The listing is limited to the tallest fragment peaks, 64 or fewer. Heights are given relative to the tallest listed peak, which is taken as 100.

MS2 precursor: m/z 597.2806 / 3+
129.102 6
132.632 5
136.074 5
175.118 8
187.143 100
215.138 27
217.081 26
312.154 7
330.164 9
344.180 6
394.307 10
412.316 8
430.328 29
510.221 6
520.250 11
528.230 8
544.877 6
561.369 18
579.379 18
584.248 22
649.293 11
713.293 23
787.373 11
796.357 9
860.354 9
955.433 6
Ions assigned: y1 +R = 175.12 | y4 +FM[+15.9949]D = 584.25 | y5 +E = 713.29 | y6 +F = 860.35 | y13^2 = 787.37 | b2 +SE = 217.08 | b3 +L = 330.16 | y4-CH4SO = 520.25 | y5-CH4SO = 649.29 | y6-CH4SO = 796.36 | b3-H2O = 312.15 | b5-H2O = 528.23
Top hit: SELSEILSAFEFM[+15.9949]DR
Estimated probability: 90%
Mods: oxidation on M13 | Elemental formula: C78H120N18O28S | Bond coverage: 6 of 14 | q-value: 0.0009 | Precursor neutral mass: 1788.820 Da

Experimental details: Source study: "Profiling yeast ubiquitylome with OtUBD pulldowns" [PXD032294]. Taxon: Saccharomyces cerevisiae. Sample details: material: whole cell lysate, affinity pulldown eluate; medium: YPD; time: mid-exponential phase. Digestion of the proteins employed trypsin. Acquisition was done on Q Exactive.